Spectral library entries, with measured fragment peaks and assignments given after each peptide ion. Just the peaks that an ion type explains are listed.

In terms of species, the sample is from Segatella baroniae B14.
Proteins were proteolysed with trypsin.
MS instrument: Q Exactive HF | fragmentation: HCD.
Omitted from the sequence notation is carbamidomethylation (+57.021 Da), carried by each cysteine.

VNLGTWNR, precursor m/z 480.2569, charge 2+
• 72.082 | 100.0 imm(V)
• 86.097 | 13.7 imm(L/I)
• 87.056 | 2.5 imm(N)
• 159.092 | 3.9 imm(W)
• 175.119 | 9.7 y1
• 186.124 | 9.0 a2
• 197.092 | 18.7 b2-NH3
• 200.140 | 12.5 NL-CO internal
• 214.119 | 66.0 b2
• 228.135 | 4.9 NL internal
• 272.135 | 4.3 y2-NH3
• 289.163 | 5.6 y2
• 327.203 | 3.2 b3
• 364.696 | 2.8 y6-H2O^2
• 458.214 | 2.1 y3-NH3
• 475.242 | 13.3 y3
• 576.290 | 17.8 y4
• 615.300 | 7.5 y5-H2O
• 616.291 | 4.1 y5-NH3
• 633.312 | 63.9 y5
• 728.388 | 2.3 y6-H2O
• 729.372 | 2.7 y6-NH3
• 746.396 | 40.6 y6
• 843.412 | 6.0 y7-NH3
• 860.439 | 10.9 y7
Posterior probability: 99%

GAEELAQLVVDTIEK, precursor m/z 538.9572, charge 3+
• 129.066 | 17.4 b2
• 129.102 | 11.3 y1-H2O
• 147.113 | 8.4 y1
• 200.104 | 11.3 AQ internal
• 215.139 | 11.6 TI internal
• 243.133 | 8.9 EL internal
• 258.110 | 8.8 b3
• 258.144 | 11.6 y2-H2O
• 259.092 | 15.0 EE internal
• 276.155 | 16.1 y2
• 313.188 | 14.5 LAQ internal
• 354.165 | 7.0 EEL-H2O internal
• 372.175 | 11.8 EEL internal
• 387.151 | 7.7 b4
• 389.237 | 8.3 y3
• 459.205 | 6.0 DTIE internal
• 482.224 | 7.8 b5-H2O
• 490.286 | 26.2 y4
• 500.236 | 11.6 b5
• 553.263 | 8.0 b6-H2O
• 605.312 | 44.3 y5
• 699.331 | 11.3 b7
• 704.380 | 100.0 y6
• 803.452 | 60.8 y7
• 812.416 | 11.1 b8
• 916.533 | 30.9 y8
• 1115.632 | 6.1 y10
Posterior probability: 99%

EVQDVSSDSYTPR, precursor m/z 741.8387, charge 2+
• 175.119 | 2.7 y1
• 187.108 | 1.9 VS internal
• 201.123 | 18.3 a2
• 211.108 | 10.8 b2-H2O
• 215.102 | 1.2 DV internal
• 228.134 | 3.5 VQ internal
• 229.118 | 4.7 b2
• 244.093 | 20.3 QD internal
• 255.144 | 3.5 y2-NH3
• 272.172 | 15.1 y2
• 339.166 | 18.0 b3-H2O
• 343.161 | 8.2 VQD internal
• 356.193 | 1.3 y3-NH3
• 357.175 | 2.8 b3
• 373.219 | 7.8 y3
• 454.193 | 28.2 b4-H2O
• 472.204 | 12.3 b4
• 536.284 | 4.4 y4
• 553.261 | 2.7 b5-H2O
• 571.274 | 2.6 b5
• 618.778 | 14.7 y11-H2O^2
• 623.316 | 24.4 y5
• 640.298 | 2.0 b6-H2O
• 738.342 | 10.8 y6
• 807.368 | 1.3 y7-H2O
• 825.374 | 26.2 y7
• 894.397 | 4.7 y8-H2O
• 912.406 | 100.0 y8
• 1011.474 | 24.5 y9
• 1108.489 | 1.9 y10-H2O
• 1126.500 | 34.2 y10
• 1236.540 | 1.6 y11-H2O
• 1237.539 | 5.0 y11-NH3
• 1254.558 | 11.8 y11
Posterior probability: 99%

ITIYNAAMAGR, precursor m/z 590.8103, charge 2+
• 86.097 | 100.0 imm(L/I)
• 136.076 | 39.5 imm(Y)
• 158.092 | 4.2 y1-NH3
• 175.119 | 13.1 y1
• 187.144 | 46.0 a2
• 197.128 | 27.1 b2-H2O
• 215.139 | 35.4 b2
• 232.140 | 4.8 y2
• 249.159 | 13.3 IY-CO internal
• 277.154 | 5.2 IY internal
• 278.113 | 6.1 YN internal
• 286.150 | 2.7 y3-NH3
• 303.177 | 8.5 y3
• 310.212 | 23.9 b3-H2O
• 349.151 | 4.0 YNA internal
• 391.198 | 3.1 IYN internal
• 434.217 | 13.5 y4
• 505.254 | 28.7 y5
• 576.291 | 26.3 y6
• 673.306 | 3.7 y7-NH3
• 690.334 | 56.5 y7
• 836.373 | 5.8 y8-NH3
• 853.397 | 74.9 y8
• 966.481 | 36.2 y9
• 1067.528 | 13.3 y10
Posterior probability: 99%

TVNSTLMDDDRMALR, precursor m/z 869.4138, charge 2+
• 173.128 | 40.4 a2
• 175.119 | 100.0 y1
• 201.123 | 27.0 b2
• 288.203 | 25.9 y2
• 315.167 | 15.3 b3
• 438.722 | 39.4 y7^2
• 490.281 | 17.9 y4
• 646.381 | 56.2 y5
• 712.337 | 17.3 y12^2
• 743.403 | 16.4 y6-H2O
• 744.380 | 14.5 y6-NH3
• 761.416 | 35.5 y6
• 769.363 | 40.2 y13^2
• 859.404 | 16.7 y7-NH3
• 860.408 | 94.1 parent-H2O^2
• 876.445 | 27.3 y7
• 974.441 | 29.8 y8-NH3
• 977.412 | 14.8 b9
• 1105.471 | 39.8 y9-NH3
• 1218.556 | 29.9 y10-NH3
• 1319.592 | 15.5 y11-NH3
• 1406.624 | 17.6 y12-NH3
• 1450.641 | 20.1 b13
• 1520.681 | 24.2 y13-NH3
• 1563.715 | 37.3 b14
Posterior probability: 99%